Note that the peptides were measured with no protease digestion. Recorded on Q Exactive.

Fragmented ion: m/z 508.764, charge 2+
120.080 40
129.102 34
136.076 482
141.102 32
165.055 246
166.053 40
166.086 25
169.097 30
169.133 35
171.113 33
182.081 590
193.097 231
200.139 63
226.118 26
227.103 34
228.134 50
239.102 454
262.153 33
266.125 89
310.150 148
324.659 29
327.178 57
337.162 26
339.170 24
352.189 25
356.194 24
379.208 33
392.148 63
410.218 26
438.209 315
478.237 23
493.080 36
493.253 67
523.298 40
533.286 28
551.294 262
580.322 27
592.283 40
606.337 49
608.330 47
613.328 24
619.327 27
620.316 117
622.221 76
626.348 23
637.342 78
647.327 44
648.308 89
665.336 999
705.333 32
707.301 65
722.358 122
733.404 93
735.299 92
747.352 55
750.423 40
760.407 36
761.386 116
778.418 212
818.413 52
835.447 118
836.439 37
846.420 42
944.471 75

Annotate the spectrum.
665.336 (b6) | 182.081 (y1) | 136.076 (imm Y) | 239.102 (y2) | 438.209 (b4) | 551.294 (b5) | 778.418 (b7) | 310.150 (b3) | 835.447 (b8) | 761.386 (b7-NH3) | 648.308 (b6-NH3) | 266.125 (HQ internal) | 637.342 (a6) | 493.253 (HQIN internal) | 200.139 (IN-CO internal) | 818.413 (b8-NH3) | 228.134 (IN internal) | 647.327 (b6-H2O) | 523.298 (a5) | 750.423 (a7) | 760.407 (b7-H2O) | 171.113 (IG internal) | 379.208 (HQI internal) | 324.659 (b6-NH3++) | 533.286 (b5-H2O) | 337.162 (AHQ internal) | 352.189 (y3) | 356.194 (QIN internal)

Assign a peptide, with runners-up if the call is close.
TAHQINIGY, probability 0.99